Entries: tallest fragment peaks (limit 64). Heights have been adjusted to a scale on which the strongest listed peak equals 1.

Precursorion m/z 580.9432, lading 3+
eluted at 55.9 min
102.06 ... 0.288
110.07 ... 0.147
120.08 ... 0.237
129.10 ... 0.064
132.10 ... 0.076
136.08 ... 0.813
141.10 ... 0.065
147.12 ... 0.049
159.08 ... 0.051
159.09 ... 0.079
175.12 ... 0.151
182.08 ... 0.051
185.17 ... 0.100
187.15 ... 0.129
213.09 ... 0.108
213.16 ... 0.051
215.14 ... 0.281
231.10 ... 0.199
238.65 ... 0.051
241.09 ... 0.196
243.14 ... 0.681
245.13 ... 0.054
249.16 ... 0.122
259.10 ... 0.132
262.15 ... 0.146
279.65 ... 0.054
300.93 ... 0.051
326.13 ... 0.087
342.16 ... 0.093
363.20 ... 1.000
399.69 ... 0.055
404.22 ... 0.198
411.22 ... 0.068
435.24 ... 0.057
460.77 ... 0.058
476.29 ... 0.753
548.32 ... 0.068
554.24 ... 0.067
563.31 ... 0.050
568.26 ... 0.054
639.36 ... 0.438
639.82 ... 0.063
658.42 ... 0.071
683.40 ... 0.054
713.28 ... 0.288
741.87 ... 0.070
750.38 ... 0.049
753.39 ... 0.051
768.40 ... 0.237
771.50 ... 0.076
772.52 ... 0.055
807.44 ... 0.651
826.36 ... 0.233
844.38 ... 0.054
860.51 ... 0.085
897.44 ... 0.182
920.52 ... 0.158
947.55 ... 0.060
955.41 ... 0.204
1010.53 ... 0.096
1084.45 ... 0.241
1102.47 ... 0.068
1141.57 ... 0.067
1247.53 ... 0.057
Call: EEFGHMIEEYITSR (very high, 99%)
Elemental formula: C76H113N19O26S; Theoretical neutral mass: 1739.7825 Da; Share of listed intensity explained: 73%; Cleavages seen: 11 of 13; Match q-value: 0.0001; Observed mass: 1739.808 Da; Residues whose order the peaks leave open: F3-G4
Peak assignments:
- a1, 102.06
- imm(H), 110.07
- imm(F), 120.08
- imm(Y), 136.08
- y1, 175.12
- internal-IT-CO, 187.15
- internal-IT, 215.14
- a2, 231.10
- y4++, 238.65
- b2-H2O, 241.09
- internal-IE, 243.14
- y2-NH3, 245.13
- b2, 259.10
- y2, 262.15
- internal-GHM, 326.13
- internal-FGH, 342.16
- y3, 363.20
- y4, 476.29
- y5, 639.36
- y10++, 639.82
- b6-H2O, 713.28
- y12++, 741.87
- y6-H2O, 750.38
- y6, 768.40
- b7-H2O, 826.36
- b7, 844.38
- y7, 897.44
- b8-H2O, 955.41
- y8, 1010.53
- b9-H2O, 1084.45
- b9, 1102.47
- y9, 1141.57
- b10-H2O, 1247.53

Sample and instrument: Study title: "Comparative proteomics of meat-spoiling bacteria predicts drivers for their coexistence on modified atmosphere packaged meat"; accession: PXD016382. The sample: material: bacterial cells; medium: meat simulation medium; time: exponential growth phase. Enzymatic digestion was performed using trypsin. Note that the data were acquired on Q Exactive HF-X with HCD fragmentation.